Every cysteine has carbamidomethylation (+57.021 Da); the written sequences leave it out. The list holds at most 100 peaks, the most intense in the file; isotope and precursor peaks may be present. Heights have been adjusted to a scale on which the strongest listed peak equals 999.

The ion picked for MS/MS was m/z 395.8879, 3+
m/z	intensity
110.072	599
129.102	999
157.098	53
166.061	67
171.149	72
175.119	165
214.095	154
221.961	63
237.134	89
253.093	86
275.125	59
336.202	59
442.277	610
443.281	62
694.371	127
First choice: GVVVHHDPVAR
Conf.: very likely
Modifications: none
Molecular formula: C52H84N18O14
Calculated mass: 1184.6414 Da
Error: +0.4 ppm
Bonds covered: 4 of 10
Precursor neutral mass: 1184.642 Da
Residues whose order the peaks leave open: G1-V2, V3-H5, H6-D7, P8-A10
Ions assigned:
- 175.12: y1
- 442.28: y4
- 694.37: y6
- 157.10: b2
- 129.10: a2
- 237.13: internal VH
- 253.09: internal HD
- 275.13: internal HH
- 336.20: internal VVH
- 110.07: immonium H
- 443.28: y4 iso1

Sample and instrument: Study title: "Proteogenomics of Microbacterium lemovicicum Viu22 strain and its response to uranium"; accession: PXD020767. Organism: Microbacterium sp. LEw-1055. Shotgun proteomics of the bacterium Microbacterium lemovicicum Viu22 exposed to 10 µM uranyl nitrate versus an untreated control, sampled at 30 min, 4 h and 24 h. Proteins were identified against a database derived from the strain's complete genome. Sample details: strain: Viu22. The peptides come from proteins digested with trypsin. The mass spectrometer was Q Exactive HF.